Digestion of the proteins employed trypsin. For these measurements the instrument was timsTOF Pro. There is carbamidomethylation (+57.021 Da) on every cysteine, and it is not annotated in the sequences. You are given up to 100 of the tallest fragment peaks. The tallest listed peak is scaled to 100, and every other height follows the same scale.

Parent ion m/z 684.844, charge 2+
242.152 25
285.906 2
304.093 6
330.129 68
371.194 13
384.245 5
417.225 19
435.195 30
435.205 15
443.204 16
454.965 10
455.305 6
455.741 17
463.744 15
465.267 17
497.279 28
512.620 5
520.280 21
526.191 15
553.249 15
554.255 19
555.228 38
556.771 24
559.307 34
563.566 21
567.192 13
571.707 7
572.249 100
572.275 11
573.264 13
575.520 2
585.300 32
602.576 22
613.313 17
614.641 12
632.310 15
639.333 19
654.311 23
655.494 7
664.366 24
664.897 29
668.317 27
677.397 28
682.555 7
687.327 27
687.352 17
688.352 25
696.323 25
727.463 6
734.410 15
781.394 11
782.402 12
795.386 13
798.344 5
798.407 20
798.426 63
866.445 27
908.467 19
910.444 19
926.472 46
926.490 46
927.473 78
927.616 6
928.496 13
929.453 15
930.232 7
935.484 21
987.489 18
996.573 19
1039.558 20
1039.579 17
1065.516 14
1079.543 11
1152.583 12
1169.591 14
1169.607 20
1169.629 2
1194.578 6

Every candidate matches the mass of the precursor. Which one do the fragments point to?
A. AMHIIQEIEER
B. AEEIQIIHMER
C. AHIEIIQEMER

It is B, AEEIQIIHMER. b and y ions with a match: 1 for A, 8 for B and 3 for C.

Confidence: confident, 99%
Peak assignments: [(330.129, "b3"), (371.194, "int. EIQ"), (435.205, "y3"), (463.744, "y7 2+"), (520.280, "y8 2+"), (554.255, "b5-NH3"), (555.228, "y4-NH3"), (668.317, "y5-NH3"), (781.394, "y6-NH3"), (798.426, "y6"), (908.467, "y7-H2O"), (926.490, "y7"), (1039.579, "y8"), (1194.578, "b10")]